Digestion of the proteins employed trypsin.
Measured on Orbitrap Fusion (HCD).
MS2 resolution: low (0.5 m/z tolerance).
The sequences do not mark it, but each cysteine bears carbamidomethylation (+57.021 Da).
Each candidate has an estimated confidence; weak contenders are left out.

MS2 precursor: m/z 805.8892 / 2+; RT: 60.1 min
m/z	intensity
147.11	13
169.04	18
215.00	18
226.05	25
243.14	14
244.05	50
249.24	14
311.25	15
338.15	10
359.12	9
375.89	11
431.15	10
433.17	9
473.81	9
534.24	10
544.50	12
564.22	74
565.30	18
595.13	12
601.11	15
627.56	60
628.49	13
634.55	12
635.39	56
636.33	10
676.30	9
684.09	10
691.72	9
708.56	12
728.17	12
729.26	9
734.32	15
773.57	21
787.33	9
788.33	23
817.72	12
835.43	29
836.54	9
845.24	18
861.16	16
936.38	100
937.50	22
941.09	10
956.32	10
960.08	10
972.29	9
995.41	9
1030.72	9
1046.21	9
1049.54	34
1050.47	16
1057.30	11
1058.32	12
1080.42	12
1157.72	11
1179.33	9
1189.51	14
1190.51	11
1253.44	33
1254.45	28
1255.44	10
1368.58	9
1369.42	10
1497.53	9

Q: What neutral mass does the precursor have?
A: 1609.764 Da, which is the difference m/z − 1.00728 multiplied by 2.

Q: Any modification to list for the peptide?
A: Yes, namely oxidation on M5.

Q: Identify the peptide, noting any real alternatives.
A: IEGDM[Oxidation]ITTVAPEYR - 0.99

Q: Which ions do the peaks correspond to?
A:
y2	338.15
y4	564.22
y5	635.39
y6	734.32
y7	835.43
y8	936.38
y9	1049.54
y12	1368.58
y13	1497.53
b2	243.14
a5	534.24
y4 13C	565.30
y5 13C	636.33
y7 13C	836.54
y8 13C	937.50
y9 13C	1050.47

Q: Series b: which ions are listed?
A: b2.

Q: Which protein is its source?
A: Phenylalanine--tRNA ligase beta subunit (pheT, D6GSI8), residues 443 to 456.